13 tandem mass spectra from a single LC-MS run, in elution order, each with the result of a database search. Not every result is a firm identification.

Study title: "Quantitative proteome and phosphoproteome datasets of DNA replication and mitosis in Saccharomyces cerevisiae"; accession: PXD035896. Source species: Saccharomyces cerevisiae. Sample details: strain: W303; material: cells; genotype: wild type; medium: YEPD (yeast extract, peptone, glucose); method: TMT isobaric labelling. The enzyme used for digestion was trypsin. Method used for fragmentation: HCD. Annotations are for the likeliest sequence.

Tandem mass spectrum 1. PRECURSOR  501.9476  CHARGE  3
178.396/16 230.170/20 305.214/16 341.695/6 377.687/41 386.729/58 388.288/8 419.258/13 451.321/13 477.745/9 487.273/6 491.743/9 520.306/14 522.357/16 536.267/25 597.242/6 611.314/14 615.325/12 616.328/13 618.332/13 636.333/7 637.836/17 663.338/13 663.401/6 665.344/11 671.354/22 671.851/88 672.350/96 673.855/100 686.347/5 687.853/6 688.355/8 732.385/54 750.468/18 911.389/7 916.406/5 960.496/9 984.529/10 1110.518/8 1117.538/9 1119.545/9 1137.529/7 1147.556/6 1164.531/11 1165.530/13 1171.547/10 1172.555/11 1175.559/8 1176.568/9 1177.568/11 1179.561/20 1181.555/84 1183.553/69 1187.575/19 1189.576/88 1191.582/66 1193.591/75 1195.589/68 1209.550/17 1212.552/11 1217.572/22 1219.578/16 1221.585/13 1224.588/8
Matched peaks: 305.214 tag ion | 419.258 b1 | 451.321 y1 | 520.306 b2 | 522.357 y2 | 750.468 y4 | 984.529 y6
Suggested sequence: (+304.21)-NTPDVEAK(+304.21) and a sodium ion in place of a proton (+21.982 Da), position not fixed by the fragments
Estimated confidence: tentative
Other candidates: n/a

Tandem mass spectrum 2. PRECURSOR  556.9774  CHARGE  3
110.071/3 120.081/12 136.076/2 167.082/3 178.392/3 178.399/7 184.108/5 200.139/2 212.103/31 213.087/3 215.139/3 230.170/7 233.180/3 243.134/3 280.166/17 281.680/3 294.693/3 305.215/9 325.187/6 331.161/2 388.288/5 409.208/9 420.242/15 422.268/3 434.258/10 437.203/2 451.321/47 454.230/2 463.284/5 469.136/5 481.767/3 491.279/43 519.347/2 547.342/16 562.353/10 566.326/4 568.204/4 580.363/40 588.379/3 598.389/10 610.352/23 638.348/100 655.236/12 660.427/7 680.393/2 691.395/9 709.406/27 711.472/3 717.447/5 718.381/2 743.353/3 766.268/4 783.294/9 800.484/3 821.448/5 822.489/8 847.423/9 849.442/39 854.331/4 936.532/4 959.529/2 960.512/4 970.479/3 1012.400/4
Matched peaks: no assignments
Suggested sequence: no peptide assigned

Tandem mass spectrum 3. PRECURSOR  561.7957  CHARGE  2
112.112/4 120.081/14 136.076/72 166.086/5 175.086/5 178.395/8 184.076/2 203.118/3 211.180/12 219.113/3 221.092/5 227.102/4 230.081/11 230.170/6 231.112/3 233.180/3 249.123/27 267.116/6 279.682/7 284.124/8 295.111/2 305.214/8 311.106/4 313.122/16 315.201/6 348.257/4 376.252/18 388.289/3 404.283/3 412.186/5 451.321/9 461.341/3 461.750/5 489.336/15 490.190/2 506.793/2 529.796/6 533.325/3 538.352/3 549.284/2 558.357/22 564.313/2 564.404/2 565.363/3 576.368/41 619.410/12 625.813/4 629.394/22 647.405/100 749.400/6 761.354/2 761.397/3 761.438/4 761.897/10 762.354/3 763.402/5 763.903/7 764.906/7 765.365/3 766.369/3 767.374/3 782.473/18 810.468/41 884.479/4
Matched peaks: 120.081 immonium F | 136.076 immonium Y | 166.086 y1 | 249.123 y2-CH4SO | 295.111 y2-H2O | 305.214 tag ion | 311.106 int(YM(+15.99)) | 313.122 y2 | 348.257 a1 | 376.252 b1 | 412.186 y3-CH4SO | 461.341 a2 | 489.336 b2 | 529.796 prec-CH4SO^2+ | 558.357 b3-H2O | 576.368 b3 | 619.410 a4 | 629.394 b4-H2O | 647.405 b4 | 782.473 a5 | 810.468 b5
Suggested sequence: (+304.21)-ALSAYM(+15.99)F
Estimated confidence: firm
Other candidates: n/a
Order not shown by the fragments: none

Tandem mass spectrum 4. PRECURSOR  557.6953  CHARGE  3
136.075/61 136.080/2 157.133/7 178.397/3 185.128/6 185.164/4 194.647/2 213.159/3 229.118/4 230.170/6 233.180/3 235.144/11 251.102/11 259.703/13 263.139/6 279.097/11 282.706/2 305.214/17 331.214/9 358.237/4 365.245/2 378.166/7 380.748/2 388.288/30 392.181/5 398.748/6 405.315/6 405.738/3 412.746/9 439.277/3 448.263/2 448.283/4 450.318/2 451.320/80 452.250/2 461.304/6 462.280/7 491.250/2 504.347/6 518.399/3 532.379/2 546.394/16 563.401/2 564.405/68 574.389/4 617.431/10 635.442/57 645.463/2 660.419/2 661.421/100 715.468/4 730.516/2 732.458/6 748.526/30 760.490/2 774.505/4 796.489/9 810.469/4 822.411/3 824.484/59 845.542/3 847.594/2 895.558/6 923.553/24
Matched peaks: 136.075 immonium Y | 157.133 int(LA-CO) | 185.128 int(LA) | 185.164 int(VL-CO) | 213.159 int(VL) | 229.118 int(LD) | 235.144 int(YV-CO) | 251.102 int(DY-CO) | 263.139 int(YV) | 279.097 int(DY) | 282.706 y2^2+ | 305.214 tag ion | 331.214 b3^2+ | 378.166 int(DYV) | 392.181 int(LDY) | 405.315 a1 | 412.746 b4^2+ | 451.320 y1 | 462.280 b5^2+ | 491.250 int(LDYV) | 518.399 a2 | 546.394 b2 | 564.405 y2 | 617.431 y3-H2O | 635.442 y3 | 661.421 b3 | 730.516 y4-H2O | 748.526 y4 | 796.489 a4 | 824.484 b4 | 847.594 y5 | 895.558 a5 | 923.553 b5
Suggested sequence: K(+304.21)LDYVLALK(+304.21)
Estimated confidence: good
Other candidates: n/a
Order not shown by the fragments: K1-L2

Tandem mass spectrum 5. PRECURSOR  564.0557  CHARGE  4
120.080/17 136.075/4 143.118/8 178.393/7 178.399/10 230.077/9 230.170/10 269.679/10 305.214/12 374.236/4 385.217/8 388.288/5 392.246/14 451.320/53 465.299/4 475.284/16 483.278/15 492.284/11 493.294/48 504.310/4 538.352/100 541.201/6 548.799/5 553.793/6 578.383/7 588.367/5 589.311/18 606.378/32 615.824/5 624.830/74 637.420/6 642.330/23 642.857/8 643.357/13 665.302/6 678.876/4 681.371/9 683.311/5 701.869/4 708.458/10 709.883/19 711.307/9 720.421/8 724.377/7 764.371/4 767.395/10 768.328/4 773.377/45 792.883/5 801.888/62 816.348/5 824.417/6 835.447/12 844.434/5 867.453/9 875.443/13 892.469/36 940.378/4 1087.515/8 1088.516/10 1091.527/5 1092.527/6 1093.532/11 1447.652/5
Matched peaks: 120.080 immonium F | 230.077 int(ND) | 269.679 y2^2+ | 305.214 tag ion | 392.246 b1 | 451.320 y1 | 465.299 a2 | 475.284 b2-H2O | 493.294 b2 | 538.352 y2 | 553.793 y7^2+ | 578.383 a3 | 588.367 b3-H2O | 589.311 y8^2+ | 606.378 b3 | 615.824 y9-H2O^2+ | 624.830 y9^2+ | 681.371 y10^2+ | 708.458 y4 | 709.883 y11^2+ | 720.421 b4 | 767.395 y12^2+ | 824.417 y13^2+ | 835.447 b5 | 875.443 b6-NH3 | 892.469 b6
Suggested sequence: (+304.21)-STLNDGIAANFDGISK(+304.21) + a sodium ion in place of a proton (+21.982 Da) (site open)
Estimated confidence: good
Other candidates: n/a

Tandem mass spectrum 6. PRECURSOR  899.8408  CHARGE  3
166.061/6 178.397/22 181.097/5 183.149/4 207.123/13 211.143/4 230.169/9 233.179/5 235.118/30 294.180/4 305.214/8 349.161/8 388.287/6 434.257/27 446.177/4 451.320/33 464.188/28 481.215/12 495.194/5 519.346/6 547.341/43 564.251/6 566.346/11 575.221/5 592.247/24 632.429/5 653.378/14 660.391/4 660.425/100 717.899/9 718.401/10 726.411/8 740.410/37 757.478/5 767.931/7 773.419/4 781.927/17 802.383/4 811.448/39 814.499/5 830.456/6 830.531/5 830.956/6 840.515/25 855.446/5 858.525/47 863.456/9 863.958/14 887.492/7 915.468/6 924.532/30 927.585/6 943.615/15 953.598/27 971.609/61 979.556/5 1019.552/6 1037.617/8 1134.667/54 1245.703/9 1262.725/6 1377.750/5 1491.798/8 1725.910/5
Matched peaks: 183.149 int(LP-CO) | 207.123 int(PH-CO) | 211.143 int(LP) | 235.118 int(PH) | 305.214 tag ion | 349.161 int(PHN) | 434.257 b1 | 451.320 y1 | 464.188 int(PHND) | 495.194 int(HNDQ) | 519.346 a2 | 547.341 b2 | 566.346 y2 | 592.247 int(PHNDQ) | 632.429 a3 | 653.378 y3 | 660.391 b9^2+ | 660.425 b3 | 717.899 b10^2+ | 718.401 b10^2+ 13C | 740.410 y4 | 757.478 b4 | 773.419 b11-NH3^2+ | 781.927 b11^2+ | 811.448 y5 | 830.456 b12^2+ | 830.531 a5 | 830.956 b12^2+ 13C | 840.515 b5-H2O | 858.525 b5 | 863.456 y13^2+ | 863.958 y13^2+ 13C | 924.532 y6 | 943.615 a6 | 953.598 b6-H2O | 971.609 b6 | 1037.617 y7 | 1134.667 y8 | 1245.703 y9-NH3 | 1262.725 y9 | 1377.750 y10 | 1491.798 y11 | 1725.910 y13
Suggested sequence: (+304.21)-EILPTIPHNDQPILASSDK(+304.21) selected as M+1
Estimated confidence: firm
Other candidates: n/a
Order not shown by the fragments: P7-H8

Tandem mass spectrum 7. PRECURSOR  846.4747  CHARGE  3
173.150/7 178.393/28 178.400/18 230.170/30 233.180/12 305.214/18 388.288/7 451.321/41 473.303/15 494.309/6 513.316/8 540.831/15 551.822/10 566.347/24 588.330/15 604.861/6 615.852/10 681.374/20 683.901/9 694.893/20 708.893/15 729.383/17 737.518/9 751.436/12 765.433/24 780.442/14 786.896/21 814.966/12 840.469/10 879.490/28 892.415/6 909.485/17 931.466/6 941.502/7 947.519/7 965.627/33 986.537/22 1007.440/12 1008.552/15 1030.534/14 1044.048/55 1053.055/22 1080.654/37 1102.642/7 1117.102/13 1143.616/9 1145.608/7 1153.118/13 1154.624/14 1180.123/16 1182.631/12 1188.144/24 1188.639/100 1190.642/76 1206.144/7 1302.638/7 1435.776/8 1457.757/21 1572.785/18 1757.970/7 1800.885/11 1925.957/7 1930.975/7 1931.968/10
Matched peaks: 305.214 tag ion | 451.321 y1 | 551.822 b4^2+ | 566.347 y2 | 615.852 b5^2+ | 681.374 y3 | 708.893 b6^2+ | 737.518 b1 | 765.433 b7^2+ | 780.442 y4 | 786.896 y10^2+ | 814.966 b8^2+ | 840.469 prec-H2O^3+ | 879.490 b9^2+ | 909.485 y5 | 965.627 b3 | 986.537 b11^2+ | 1008.552 y6 | 1044.048 b12^2+ | 1102.642 b4 | 1435.776 y9 | 1572.785 y10 | 1757.970 b9 | 1800.885 y12
Suggested sequence: (+304.21)-K(+304.21)LDDQWLVEVDDK(+304.21) + a sodium ion in place of a proton (+21.982 Da) (site open)
Estimated confidence: good
Other candidates: n/a

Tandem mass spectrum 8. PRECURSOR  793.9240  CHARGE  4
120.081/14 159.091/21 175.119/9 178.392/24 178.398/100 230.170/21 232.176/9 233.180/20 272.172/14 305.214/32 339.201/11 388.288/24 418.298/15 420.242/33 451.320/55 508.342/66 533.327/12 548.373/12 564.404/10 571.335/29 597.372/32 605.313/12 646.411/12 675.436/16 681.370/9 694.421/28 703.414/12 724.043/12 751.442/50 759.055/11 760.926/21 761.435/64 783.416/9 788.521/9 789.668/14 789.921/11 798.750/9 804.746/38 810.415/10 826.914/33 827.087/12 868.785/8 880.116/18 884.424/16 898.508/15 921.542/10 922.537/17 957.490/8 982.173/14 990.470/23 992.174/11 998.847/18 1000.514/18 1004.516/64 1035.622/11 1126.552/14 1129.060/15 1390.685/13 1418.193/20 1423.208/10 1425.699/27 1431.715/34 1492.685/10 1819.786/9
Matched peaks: 120.081 immonium F | 159.091 immonium W | 305.214 tag ion | 339.201 y3-NH3^2+ | 420.242 b1 | 451.320 y1 | 508.342 y2 | 533.327 b2 | 597.372 b5^2+ | 646.411 b3 | 694.421 y3 | 703.414 b7^2+ | 751.442 y4 | 760.926 b8^2+ | 761.435 b4 | 789.668 prec-NH3^4+ | 789.921 prec-NH3^4+ 13C | 804.746 y17^3+ | 826.914 y13^2+ | 884.424 y14^2+ | 898.508 y5 | 990.470 y16^2+
Suggested sequence: (+304.21)-DLIDK(+304.21)PDDAATAETTSFGWGK(+304.21) with a sodium ion in place of a proton (+21.982 Da) (unlocalised)
Estimated confidence: good
Other candidates: n/a

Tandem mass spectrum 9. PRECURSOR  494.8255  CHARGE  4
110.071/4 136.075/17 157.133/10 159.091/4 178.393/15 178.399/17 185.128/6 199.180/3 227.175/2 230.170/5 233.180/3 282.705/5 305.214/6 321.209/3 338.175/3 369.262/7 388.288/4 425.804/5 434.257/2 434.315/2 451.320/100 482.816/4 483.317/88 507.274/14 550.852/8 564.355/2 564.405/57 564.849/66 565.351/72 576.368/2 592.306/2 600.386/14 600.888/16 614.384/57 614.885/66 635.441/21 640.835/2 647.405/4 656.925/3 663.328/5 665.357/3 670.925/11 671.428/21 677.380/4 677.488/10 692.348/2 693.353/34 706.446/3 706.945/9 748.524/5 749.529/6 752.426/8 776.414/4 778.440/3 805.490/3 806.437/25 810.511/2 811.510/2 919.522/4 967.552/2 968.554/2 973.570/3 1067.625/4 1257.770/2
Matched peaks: 136.075 immonium Y | 157.133 int(LA-CO) | 185.128 int(LA) | 282.705 y2^2+ | 305.214 tag ion | 369.262 b1^2+ | 425.804 b2^2+ | 451.320 y1 | 483.317 b3^2+ | 564.405 y2 | 564.849 b4^2+ | 565.351 b4^2+ 13C | 614.384 b5^2+ | 614.885 b5^2+ 13C | 635.441 y3 | 670.925 b6^2+ | 671.428 b6^2+ 13C | 706.446 b7^2+ | 706.945 b7^2+ 13C | 748.524 y4 | 749.529 y4 13C
Suggested sequence: (+304.21)-K(+304.21)LDYVLALK(+304.21) selected as M+1
Estimated confidence: firm
Other candidates: n/a
Order not shown by the fragments: none

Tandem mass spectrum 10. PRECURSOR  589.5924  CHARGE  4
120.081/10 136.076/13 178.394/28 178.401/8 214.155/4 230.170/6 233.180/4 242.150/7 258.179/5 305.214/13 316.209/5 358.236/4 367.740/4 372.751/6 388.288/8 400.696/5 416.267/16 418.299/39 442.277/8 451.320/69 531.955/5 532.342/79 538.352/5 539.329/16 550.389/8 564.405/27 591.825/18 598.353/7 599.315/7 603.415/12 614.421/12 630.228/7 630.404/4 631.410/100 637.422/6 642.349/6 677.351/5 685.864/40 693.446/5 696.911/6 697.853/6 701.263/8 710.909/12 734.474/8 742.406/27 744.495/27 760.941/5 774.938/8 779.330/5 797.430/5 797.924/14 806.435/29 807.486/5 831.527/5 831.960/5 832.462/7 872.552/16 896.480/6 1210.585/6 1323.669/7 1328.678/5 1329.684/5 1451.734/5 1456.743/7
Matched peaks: no assignments
Suggested sequence: unidentified

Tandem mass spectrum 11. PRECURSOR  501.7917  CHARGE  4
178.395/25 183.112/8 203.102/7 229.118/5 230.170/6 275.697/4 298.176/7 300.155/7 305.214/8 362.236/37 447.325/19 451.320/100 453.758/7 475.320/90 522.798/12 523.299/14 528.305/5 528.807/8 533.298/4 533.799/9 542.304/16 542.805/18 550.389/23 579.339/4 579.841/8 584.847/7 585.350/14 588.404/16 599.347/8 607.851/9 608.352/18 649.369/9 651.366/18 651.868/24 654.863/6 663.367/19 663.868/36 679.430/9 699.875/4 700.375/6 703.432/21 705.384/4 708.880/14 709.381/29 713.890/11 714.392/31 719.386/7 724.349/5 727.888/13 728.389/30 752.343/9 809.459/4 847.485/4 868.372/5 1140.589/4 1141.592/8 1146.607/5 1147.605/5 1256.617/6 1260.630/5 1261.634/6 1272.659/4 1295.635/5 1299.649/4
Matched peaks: 229.118 int(LD) | 275.697 y2^2+ | 305.214 tag ion | 362.236 b1 | 447.325 a2 | 451.320 y1 | 475.320 b2 | 522.798 y6^2+ | 523.299 y6^2+ 13C | 550.389 y2 | 579.339 y7^2+ | 588.404 b3 | 607.851 y8^2+ | 651.366 y9^2+ | 651.868 y9^2+ 13C | 679.430 y3 | 699.875 y10-H2O^2+ | 700.375 y10-H2O^2+ 13C | 703.432 b4 | 708.880 y10^2+ | 847.485 b6
Suggested sequence: (+304.21)-GLLDSGITIEEVK(+304.21) and a sodium ion in place of a proton (+21.982 Da), position not fixed by the fragments
Estimated confidence: good
Other candidates: n/a

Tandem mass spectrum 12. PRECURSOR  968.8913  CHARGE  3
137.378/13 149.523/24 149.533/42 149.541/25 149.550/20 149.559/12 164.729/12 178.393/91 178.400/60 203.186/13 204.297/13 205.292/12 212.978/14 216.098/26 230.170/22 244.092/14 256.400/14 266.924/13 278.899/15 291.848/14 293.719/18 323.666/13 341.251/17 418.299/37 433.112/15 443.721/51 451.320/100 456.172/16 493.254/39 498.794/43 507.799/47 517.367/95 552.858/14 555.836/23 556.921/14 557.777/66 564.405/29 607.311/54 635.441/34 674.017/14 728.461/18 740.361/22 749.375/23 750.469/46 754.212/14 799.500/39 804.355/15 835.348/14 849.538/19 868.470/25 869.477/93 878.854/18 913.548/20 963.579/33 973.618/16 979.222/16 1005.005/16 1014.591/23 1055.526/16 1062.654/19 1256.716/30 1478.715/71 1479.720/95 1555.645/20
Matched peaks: 418.299 b1 | 451.320 y1 | 517.367 b2 | 564.405 y2 | 635.441 y3 | 728.461 b4 | 750.469 y4 | 799.500 b5 | 849.538 y5 | 913.548 b6 | 963.579 y6 | 1014.591 b7 | 1062.654 y7 | 1256.716 b9
Suggested sequence: (+304.21)-IVPNANTLELQTNEVNVDAIK(+304.21) selected as M+1
Estimated confidence: good
Other candidates: n/a
Order not shown by the fragments: P3-N4, L8-E9, L10-E14

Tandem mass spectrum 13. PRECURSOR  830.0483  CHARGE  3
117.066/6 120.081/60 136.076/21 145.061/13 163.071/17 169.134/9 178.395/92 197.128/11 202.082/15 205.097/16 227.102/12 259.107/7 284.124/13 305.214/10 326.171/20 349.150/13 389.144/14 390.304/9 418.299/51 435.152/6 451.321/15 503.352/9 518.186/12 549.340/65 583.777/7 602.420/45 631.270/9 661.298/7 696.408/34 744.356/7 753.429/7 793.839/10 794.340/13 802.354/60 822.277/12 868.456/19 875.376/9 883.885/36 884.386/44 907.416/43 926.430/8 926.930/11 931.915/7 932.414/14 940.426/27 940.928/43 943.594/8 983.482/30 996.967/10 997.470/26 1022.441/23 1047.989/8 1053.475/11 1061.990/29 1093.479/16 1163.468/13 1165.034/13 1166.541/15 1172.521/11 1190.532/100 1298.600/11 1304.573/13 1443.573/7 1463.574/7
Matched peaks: no assignments
Suggested sequence: no confident match